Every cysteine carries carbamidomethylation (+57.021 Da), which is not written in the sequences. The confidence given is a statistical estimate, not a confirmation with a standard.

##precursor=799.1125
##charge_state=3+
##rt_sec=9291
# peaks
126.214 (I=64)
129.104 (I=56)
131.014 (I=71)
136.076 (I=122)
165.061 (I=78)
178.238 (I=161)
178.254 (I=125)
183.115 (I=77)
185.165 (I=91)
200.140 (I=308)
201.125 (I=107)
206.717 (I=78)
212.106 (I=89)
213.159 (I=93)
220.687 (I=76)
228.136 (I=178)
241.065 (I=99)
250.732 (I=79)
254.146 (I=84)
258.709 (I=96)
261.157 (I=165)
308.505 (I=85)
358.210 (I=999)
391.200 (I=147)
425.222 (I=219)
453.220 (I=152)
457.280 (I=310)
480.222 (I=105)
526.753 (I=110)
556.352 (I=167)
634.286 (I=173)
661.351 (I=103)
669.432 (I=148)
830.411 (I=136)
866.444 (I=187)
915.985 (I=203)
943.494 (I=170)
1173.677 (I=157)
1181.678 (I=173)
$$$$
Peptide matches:
1) NLYNEPVIATVDGLNLIVVPNK (prob. 0.99)
Modifications: none | Chemical formula: C109H179N27O33 | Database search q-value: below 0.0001 | From protein: Vacuolar protein sorting-associated protein 13 (vps-13a, Q94010) | Location: 73-94 | Organism: Caenorhabditis elegans | Neutral mass: 2394.316 Da | Stretches of unproven order: N1-L2, N4-E5, P6-V7, A9-L16, N21-K22
Explained peaks: 129.10 = y1-H2O, 136.08 = imm Y, 183.12 = int TV-H2O, 185.17 = int VI-CO, 200.14 = a2, 201.13 = int TV, 212.11 = int PN, 213.16 = int VI, 228.14 = b2, 261.16 = y2, 358.21 = y3, 391.20 = b3, 457.28 = y4, 556.35 = y5, 634.29 = b5, 669.43 = y6, 830.41 = b7, 943.49 = b8

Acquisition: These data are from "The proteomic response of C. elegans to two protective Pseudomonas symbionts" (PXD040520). Taxonomy: Caenorhabditis elegans. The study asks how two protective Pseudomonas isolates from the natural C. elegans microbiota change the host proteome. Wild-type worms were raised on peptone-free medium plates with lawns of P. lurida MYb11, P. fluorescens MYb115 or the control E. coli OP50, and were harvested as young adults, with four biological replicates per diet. The sample: material: whole body; genotype: wild type; treatment: Escherichia coli OP50 (control); time: 12 h post L4 (young adult); medium: peptone-free medium plates. Enzyme: trypsin. Acquisition: HCD on Orbitrap Fusion Lumos.